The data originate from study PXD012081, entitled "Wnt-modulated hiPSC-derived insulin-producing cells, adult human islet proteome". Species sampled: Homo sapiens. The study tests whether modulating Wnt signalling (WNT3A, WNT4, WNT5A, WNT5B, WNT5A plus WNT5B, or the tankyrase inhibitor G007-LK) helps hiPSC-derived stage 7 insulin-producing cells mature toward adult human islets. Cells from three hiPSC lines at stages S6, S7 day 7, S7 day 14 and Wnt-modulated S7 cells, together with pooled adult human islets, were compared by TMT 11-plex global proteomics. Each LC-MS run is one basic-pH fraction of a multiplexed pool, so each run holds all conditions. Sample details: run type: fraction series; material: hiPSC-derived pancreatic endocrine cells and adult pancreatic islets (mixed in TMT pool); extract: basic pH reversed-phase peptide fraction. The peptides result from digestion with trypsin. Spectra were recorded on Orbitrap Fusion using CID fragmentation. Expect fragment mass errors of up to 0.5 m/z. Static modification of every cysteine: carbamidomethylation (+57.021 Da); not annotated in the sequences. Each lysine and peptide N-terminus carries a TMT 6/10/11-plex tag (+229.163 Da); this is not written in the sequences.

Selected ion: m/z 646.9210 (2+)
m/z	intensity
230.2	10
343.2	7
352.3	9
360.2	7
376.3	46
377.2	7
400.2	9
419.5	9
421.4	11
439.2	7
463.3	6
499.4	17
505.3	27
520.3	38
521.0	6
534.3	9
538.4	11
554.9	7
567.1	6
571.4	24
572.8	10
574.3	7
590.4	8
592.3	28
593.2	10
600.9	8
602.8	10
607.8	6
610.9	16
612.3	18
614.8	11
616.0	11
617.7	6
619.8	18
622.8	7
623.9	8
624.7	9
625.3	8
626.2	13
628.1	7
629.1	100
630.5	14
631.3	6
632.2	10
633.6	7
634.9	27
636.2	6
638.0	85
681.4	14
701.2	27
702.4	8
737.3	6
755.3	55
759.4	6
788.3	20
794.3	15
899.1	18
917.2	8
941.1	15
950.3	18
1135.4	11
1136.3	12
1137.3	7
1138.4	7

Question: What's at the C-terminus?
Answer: Residue: lysine (K).

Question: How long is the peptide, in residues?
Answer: Peptide length = 8 residues.

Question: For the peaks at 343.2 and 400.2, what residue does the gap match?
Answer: Subtraction gives 57.0, which matches the residue mass of glycine (G) (57.0).

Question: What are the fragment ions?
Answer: 376.3 (y1 +K), 463.3 (y2 +S), 534.3 (y3 +A), 681.4 (y4 +F), 794.3 (y5 +L), 950.3 (y7 +GV), 343.2 (b1 +I), 400.2 (b2 +G), 499.4 (b3 +V), 612.3 (b4 +L), 759.4 (b5 +F), 638.0 (p-H2O^2), 377.2 (y1+i)

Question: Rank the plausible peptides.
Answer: IGVLFASK [almost certain, 99%]

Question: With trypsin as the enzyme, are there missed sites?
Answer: It has none.

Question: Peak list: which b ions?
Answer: b1, b2, b3, b4 and b5.

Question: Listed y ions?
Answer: y1, y2, y3, y4, y5 and y7.